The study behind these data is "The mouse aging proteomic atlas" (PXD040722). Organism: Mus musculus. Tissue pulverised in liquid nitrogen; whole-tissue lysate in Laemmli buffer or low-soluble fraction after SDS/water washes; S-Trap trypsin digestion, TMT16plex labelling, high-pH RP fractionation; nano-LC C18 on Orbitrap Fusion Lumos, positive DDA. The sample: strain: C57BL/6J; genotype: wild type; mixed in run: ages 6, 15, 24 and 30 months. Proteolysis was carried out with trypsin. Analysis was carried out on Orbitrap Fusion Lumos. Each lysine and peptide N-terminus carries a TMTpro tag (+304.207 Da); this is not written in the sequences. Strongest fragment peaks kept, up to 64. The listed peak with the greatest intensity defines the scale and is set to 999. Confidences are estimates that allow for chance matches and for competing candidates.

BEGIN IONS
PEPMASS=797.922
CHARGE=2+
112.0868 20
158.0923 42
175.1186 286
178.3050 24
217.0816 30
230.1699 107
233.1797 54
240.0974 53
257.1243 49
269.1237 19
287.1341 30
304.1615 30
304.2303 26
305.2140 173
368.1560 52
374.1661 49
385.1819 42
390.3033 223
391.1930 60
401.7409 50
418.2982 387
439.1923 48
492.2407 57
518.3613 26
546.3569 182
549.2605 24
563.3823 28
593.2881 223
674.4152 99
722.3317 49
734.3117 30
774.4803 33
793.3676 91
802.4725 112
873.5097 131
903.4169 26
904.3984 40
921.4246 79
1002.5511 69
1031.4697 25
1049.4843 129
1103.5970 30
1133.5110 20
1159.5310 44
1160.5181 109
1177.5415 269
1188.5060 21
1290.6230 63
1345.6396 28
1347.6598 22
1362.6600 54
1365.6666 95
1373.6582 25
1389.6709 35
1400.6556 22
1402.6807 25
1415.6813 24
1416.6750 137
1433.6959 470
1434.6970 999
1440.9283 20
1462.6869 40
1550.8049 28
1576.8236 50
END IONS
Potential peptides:
1. IQQQAETTSER [secure]
Modifications: only the fixed ones | Chemical formula: C59[13C]7H112N18[15N]2O25 | Calculated mass: 1593.8283 Da | Explained intensity: 55% | Backbone bonds with an ion: 10 of 10 | Protein match: Protein unc-13 homolog D (Unc13d, B2RUP2) | Location: 899-909 | Neutral mass: 1593.829 Da
Annotation: {"R-NH3 immonium": 112.0868, "y1-NH3": 158.0923, "y1": 175.1186, "internal SE": 217.0816, "internal QQ": 257.1243, "y2-NH3": 287.1341, "y2": 304.1615, "whole tag": 305.2140, "y3-NH3": 374.1661, "internal QQQ": 385.1819, "a1": 390.3033, "y3": 391.1930, "b1": 418.2982, "y4": 492.2407, "a2": 518.3613, "b2": 546.3569, "y5": 593.2881, "b3": 674.4152, "y6": 722.3317, "a4": 774.4803, "y7": 793.3676, "b4": 802.4725, "b5": 873.5097, "y8-H2O": 903.4169, "y8-NH3": 904.3984, "y8": 921.4246, "b6": 1002.5511, "y9-H2O": 1031.4697, "y9": 1049.4843, "b7": 1103.5970, "y10-H2O": 1159.5310, "y10-NH3": 1160.5181, "y10": 1177.5415}